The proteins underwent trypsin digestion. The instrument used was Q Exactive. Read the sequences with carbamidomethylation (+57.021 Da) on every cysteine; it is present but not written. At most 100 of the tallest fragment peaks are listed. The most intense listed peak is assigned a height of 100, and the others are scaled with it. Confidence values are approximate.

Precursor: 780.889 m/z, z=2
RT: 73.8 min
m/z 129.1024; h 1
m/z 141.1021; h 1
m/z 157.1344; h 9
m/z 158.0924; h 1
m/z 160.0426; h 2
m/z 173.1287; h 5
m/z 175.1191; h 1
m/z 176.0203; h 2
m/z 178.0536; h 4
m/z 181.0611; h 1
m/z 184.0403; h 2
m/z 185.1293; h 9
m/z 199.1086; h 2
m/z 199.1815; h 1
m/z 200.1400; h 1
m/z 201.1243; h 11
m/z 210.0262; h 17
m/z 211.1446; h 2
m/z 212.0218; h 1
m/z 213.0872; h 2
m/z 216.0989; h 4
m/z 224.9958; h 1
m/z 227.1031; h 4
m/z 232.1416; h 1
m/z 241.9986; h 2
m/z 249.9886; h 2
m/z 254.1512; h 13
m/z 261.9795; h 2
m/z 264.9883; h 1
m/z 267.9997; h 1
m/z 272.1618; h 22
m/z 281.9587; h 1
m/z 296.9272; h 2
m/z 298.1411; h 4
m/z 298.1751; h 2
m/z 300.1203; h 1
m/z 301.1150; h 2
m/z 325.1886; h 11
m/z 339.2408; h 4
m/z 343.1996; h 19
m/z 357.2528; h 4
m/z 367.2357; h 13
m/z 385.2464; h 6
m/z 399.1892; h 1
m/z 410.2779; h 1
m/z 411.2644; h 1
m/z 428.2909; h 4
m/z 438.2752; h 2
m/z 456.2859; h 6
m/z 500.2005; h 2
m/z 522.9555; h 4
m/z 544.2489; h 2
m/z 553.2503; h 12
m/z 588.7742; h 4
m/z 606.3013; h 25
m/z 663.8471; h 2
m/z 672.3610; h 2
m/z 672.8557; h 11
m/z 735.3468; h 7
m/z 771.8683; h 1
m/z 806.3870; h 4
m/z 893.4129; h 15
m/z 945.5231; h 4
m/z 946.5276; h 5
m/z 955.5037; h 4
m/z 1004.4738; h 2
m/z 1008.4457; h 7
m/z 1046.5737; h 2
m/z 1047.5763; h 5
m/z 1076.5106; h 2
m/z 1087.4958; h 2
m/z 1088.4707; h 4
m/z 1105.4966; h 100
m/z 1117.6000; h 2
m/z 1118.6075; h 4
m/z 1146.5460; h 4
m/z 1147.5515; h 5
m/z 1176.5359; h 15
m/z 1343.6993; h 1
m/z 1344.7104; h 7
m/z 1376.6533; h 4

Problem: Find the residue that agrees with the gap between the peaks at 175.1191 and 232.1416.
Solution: Difference 57.0225, in line with glycine (G) (residue mass 57.0215).

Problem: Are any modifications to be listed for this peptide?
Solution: Modifications to report: none.

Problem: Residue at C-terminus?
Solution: The residue is arginine (R).

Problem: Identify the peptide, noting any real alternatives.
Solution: AISLAPDSAEPYNGR, almost certain, 99%

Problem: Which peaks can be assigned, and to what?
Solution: 157.1344 (a_2), 158.0924 (y_1-NH3), 173.1287 (internal IS-CO), 175.1191 (y_1), 185.1293 (b_2), 199.1086 (internal EP-CO), 201.1243 (internal IS), 213.0872 (internal PD), 227.1031 (internal EP), 232.1416 (y_2), 254.1512 (b_3-H2O), 272.1618 (b_3), 298.1411 (internal AEP), 300.1203 (internal PDS), 357.2528 (a_4), 367.2357 (b_4-H2O), 385.2464 (b_4), 428.2909 (a_5), 438.2752 (b_5-H2O), 456.2859 (b_5), 500.2005 (internal PDSAE), 544.2489 (y_10-H2O 2+), 553.2503 (y_10 2+), 588.7742 (y_11 2+), 606.3013 (y_5), 735.3468 (y_6), 806.3870 (y_7), 893.4129 (y_8), 1008.4457 (y_9), 1087.4958 (y_10-H2O), 1088.4707 (y_10-NH3), 1105.4966 (y_10), 1176.5359 (y_11), 1376.6533 (y_13)

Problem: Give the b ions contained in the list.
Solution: b2, b3, b4 and b5.